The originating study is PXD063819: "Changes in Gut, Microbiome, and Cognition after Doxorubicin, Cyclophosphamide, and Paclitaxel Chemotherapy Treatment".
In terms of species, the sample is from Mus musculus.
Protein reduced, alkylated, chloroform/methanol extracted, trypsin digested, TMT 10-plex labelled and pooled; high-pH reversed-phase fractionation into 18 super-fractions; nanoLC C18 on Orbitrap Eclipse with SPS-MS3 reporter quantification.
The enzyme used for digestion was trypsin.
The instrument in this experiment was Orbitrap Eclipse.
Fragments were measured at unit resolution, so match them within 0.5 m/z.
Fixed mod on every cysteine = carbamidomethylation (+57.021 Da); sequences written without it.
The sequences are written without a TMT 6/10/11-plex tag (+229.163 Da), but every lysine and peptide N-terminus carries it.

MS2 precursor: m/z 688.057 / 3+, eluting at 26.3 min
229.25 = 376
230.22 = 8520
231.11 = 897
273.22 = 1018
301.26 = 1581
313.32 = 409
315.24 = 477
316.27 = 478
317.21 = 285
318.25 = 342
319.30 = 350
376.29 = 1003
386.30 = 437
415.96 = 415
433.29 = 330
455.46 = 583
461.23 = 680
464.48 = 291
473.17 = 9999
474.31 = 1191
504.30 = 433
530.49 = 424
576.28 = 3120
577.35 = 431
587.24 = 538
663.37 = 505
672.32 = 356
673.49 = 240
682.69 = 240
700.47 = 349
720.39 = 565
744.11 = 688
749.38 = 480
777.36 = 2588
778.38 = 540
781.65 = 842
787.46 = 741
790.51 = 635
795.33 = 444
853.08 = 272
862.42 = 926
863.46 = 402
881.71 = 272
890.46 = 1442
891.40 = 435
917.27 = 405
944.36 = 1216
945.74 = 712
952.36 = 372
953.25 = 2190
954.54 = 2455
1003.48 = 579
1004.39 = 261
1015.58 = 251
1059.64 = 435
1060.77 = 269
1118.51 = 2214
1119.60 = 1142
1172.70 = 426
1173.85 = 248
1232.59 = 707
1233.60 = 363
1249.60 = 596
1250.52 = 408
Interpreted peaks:
y2 or y4²⁺	473.17
b3	576.28
b6	777.36
b9	1118.51
b1	301.26
b7	890.46
b9 M+1	1119.60
a1	273.22
y1	376.29
a7	862.42
b10	1232.59
y10²⁺	744.11
b2	461.23
b8	1003.48
b5	720.39
b6 M+1	778.38
b4	663.37
b7 M+1	891.40
y5	1059.64
b3 M+1	577.35
y6	1172.70
b10 M+1	1233.60
y9²⁺	700.47
a2	433.29
y12²⁺	881.71
y5 M+1	1060.77
b8 M+1	1004.39
y6 M+1	1173.85
Peptide call: ACDSGGILDNKPK
Chance of being right: 0.99
Also possible: nothing close
Modified residues: only the fixed ones; Calculated mass: 2061.1497 Da; Backbone bonds with an ion: 11 of 12; Protein match: Cadherin-related family member 2 (Cdhr2, E9Q7P9); Taxon: Mus musculus; Measured neutral mass: 2061.149 Da